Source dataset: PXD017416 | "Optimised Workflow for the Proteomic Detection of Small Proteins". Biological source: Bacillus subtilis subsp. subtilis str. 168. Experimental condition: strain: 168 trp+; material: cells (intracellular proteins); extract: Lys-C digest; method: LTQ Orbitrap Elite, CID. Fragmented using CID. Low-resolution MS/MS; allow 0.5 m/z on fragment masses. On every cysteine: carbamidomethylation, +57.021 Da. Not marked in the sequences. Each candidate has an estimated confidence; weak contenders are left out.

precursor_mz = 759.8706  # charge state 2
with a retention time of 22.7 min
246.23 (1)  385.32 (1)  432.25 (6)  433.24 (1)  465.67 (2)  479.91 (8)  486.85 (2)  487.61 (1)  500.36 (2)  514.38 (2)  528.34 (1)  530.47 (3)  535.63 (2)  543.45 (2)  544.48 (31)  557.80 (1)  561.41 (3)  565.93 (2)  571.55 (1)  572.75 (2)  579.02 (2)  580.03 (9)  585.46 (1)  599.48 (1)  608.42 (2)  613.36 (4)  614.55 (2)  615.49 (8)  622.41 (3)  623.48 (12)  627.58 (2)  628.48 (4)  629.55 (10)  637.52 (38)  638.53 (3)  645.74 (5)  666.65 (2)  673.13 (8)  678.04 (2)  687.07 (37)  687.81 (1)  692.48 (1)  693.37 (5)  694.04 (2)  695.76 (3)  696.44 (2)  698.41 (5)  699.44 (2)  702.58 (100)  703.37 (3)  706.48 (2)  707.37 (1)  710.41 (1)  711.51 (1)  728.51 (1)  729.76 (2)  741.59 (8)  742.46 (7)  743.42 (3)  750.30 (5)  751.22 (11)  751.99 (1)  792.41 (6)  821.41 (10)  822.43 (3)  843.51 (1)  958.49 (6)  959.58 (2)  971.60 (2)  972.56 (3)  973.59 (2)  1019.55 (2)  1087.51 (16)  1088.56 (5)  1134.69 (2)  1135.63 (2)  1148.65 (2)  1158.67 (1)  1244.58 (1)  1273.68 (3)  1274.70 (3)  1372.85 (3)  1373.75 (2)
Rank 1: DLRYSGEHEWVK
Match probability: 99%
Modified residues: none
Chemical formula: C68H99N19O21
Precursor error: +0.2 ppm
Taxon: Bacillus subtilis
Neutral mass: 1517.727 Da
Order not shown by the fragments: L2-R3, Y4-E7
What each peak is:
- y11++, 702.58
- b10++, 637.52
- b11++, 687.07
- b9++, 544.48
- b9+, 1087.51
- precursor-H2O++, 751.22
- b7+, 821.41
- b8++, 479.91
- b8+, 958.49
- y3+, 432.25
- y5+, 698.41
- b9+ isotope, 1088.56
- b7+ isotope, 822.43
- y4+, 561.41
- b8+ isotope, 959.58
- y9+, 1134.69
- y5+ isotope, 699.44
- y9+ isotope, 1135.63
- y3+ isotope, 433.24
- y2+, 246.23